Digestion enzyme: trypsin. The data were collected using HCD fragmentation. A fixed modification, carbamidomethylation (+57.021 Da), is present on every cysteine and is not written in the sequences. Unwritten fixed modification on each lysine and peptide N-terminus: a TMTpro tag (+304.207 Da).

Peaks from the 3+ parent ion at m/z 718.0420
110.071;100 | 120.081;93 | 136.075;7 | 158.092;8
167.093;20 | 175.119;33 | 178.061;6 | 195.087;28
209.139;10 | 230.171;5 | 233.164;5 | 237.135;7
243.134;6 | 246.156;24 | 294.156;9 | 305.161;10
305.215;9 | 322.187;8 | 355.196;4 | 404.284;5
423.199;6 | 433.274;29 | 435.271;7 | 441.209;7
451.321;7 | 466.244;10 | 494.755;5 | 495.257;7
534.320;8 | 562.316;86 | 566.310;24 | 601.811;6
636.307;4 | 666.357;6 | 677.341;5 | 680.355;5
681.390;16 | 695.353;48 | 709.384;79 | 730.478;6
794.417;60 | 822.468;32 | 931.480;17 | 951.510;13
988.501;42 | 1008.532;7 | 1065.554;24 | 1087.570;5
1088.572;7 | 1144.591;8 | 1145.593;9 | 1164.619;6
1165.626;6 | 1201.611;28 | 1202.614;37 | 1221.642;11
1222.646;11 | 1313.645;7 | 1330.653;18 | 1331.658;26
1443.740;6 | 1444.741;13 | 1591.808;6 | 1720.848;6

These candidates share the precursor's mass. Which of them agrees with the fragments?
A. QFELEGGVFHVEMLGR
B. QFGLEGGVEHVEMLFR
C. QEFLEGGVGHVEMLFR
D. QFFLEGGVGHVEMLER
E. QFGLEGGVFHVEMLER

Answer C: QEFLEGGVGHVEMLFR.

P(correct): 0.99
Interpreted peaks:
ion	m/z
y1	175.119
y2	322.187
y3	435.271
y4	566.310
y5	695.353
y6	794.417
y7	931.480
y7++	466.244
y8	988.501
y8++	494.755
y9	1087.570
y10	1144.591
y11	1201.611
y12	1330.653
y13	1443.740
b1	433.274
b2	562.316
b3	709.384
b4	822.468
b5	951.510
b6	1008.532
b7	1065.554
b8	1164.619
b9	1221.642
y1-NH3	158.092
y2-NH3	305.161
y5-H2O	677.341
a2	534.320
a3	681.390
int. GH-CO	167.093
int. GH	195.087
int. HV-CO	209.139
int. HV	237.135
int. LE	243.134
int. VGH	294.156
int. GHVE	423.199
H immonium	110.071
F immonium	120.081
intact tag	305.215
y9 isotope	1088.572
y10 isotope	1145.593
b8 isotope	1165.626
y11 isotope	1202.614
b9 isotope	1222.646
y12 isotope	1331.658